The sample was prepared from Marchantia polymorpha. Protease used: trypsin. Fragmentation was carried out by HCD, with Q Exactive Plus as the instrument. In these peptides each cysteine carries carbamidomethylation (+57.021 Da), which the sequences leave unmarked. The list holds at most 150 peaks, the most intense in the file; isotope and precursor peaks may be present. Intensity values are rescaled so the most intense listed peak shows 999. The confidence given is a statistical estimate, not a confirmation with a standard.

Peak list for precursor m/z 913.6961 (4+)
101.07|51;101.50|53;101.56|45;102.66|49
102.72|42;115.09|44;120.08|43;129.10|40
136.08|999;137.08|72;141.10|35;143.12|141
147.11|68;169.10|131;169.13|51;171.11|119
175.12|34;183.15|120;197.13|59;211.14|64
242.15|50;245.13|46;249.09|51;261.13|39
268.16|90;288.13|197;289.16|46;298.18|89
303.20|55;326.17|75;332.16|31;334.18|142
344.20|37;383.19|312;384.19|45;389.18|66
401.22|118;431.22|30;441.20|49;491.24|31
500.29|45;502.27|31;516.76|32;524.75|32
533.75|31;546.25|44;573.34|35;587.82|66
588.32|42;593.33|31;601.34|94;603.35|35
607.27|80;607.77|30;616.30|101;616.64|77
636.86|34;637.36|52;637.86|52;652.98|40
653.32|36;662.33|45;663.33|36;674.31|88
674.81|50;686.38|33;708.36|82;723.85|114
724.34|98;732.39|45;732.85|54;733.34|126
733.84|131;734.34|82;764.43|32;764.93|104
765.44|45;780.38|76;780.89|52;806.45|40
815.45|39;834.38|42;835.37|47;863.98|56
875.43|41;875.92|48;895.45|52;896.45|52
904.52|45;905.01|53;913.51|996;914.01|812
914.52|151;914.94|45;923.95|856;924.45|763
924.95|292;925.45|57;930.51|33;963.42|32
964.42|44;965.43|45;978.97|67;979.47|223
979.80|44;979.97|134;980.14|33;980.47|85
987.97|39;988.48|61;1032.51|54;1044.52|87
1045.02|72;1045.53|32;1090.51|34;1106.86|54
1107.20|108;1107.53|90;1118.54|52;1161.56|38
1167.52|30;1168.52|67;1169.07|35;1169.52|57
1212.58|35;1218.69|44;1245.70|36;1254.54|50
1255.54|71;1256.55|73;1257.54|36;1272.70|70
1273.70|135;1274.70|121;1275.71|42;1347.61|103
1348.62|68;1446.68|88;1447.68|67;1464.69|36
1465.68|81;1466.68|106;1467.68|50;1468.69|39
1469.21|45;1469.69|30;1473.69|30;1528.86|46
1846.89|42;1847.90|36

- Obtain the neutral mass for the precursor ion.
  3650.755 Da, where the mass equals 4 times (m/z − 1.00728).

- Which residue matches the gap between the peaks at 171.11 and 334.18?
  Taking the difference yields 163.07, in agreement with tyrosine (Y), residue mass 163.06.

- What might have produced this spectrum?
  {"GIYPAVDPLDSTSTM(ox)LQPW(kyn)IVGEEHYETAQGVK": 0.85}

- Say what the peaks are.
  imm. Q 101.07, y1-H2O 129.10, imm. Y 136.08, imm. Y iso1 137.08, internal PA-CO 141.10, a2 143.12, y1 147.11, internal PA 169.10, b2 171.11, internal PL-CO 183.15, internal PL 211.14, internal LQ 242.15, internal TM(ox) 249.09, internal YP 261.13, internal PAV 268.16, internal PW(kyn) 288.13, y3 303.20, internal DPL 326.17, internal YPA 332.16, b3 334.18, internal PAVD 383.19, internal PAVD iso1 384.19, internal M(ox)LQ 389.18, internal PW(kyn)I 401.22, internal DPLD 441.20, internal PW(kyn)IV 500.29, y9++ 516.76, a6 573.34, internal PAVDPL 593.33, b6 601.34, y6 603.35, y16+++ 616.30, y16+++ iso1 616.64, y12++ 674.31, y12++ iso1 674.81, y13++ 723.85, y13++ iso1 724.34, y7 732.39, y14++ 780.38, y14++ iso1 780.89, y15++ 875.43, y15++ iso1 875.92, y8 895.45, y8 iso1 896.45, y16++ 923.95, y16++ iso1 924.45, y16++ iso2 924.95, y16++ iso3 925.45, y17-H2O++ 978.97, y26+++ 979.47, y26+++ iso1 979.80, y17++ 987.97, y17++ iso1 988.48, y9 1032.51, y18++ 1044.52, y18++ iso1 1045.02, y18++ iso2 1045.53, y30+++ 1106.86, y30+++ iso1 1107.20, y30+++ iso2 1107.53, y10 1161.56, y12 1347.61, y12 iso1 1348.62, y13 1446.68, y13 iso1 1447.68, y16 1846.89, y16 iso1 1847.90